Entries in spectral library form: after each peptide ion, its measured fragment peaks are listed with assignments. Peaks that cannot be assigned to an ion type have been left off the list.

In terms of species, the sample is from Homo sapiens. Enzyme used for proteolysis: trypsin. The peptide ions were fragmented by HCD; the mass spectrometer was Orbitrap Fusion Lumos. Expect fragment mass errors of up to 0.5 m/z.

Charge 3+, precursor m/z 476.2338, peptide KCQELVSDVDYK
	MZ=825.28|INT=2925 = y7
	MZ=727.32|INT=2881 = y6+i
	MZ=726.21|INT=10000 = y6
	MZ=701.24|INT=1204 = b6
	MZ=639.30|INT=2325 = y5
	MZ=603.24|INT=3652 = b5+i
	MZ=602.23|INT=6999 = b5
	MZ=574.21|INT=2036 = a5
	MZ=525.17|INT=969 = y4+i
	MZ=524.23|INT=3759 = y4
	MZ=490.17|INT=1906 = b4+i
	MZ=489.14|INT=4924 = b4
	MZ=471.17|INT=2277 = b4-H2O
	MZ=425.23|INT=2070 = y3
	MZ=310.14|INT=5160 = y2
	MZ=245.14|INT=994 = b4^2
	MZ=147.04|INT=3065 = y1
	MZ=136.07|INT=2131 = Imm-Y
	MZ=129.05|INT=3217 = y1-H2O
Match probability: 99%